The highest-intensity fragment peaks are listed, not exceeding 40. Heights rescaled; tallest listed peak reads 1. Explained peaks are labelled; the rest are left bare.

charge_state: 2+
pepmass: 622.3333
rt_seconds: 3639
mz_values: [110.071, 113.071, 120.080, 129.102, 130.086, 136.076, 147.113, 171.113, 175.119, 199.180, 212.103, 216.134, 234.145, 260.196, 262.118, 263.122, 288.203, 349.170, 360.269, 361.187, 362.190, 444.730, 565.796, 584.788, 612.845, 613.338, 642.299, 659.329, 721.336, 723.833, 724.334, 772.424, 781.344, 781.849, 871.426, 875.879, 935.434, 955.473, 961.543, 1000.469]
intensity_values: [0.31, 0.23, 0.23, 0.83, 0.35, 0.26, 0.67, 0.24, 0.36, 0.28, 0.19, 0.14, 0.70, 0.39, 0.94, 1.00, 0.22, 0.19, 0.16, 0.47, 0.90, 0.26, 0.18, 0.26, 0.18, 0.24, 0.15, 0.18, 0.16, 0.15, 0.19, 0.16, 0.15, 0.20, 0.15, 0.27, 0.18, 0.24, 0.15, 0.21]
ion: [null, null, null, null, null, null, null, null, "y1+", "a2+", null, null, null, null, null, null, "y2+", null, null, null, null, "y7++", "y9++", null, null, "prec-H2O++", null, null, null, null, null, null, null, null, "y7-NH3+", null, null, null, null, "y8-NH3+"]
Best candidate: LLEGEEERLR
Chance of being right: 0.85
Close rivals: other (0.15)
Intensity explained: 15%

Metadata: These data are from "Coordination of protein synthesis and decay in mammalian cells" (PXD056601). The biological source of the sample is Mus musculus. The sample was digested using trypsin. Acquired on Orbitrap Exploris 480 with HCD.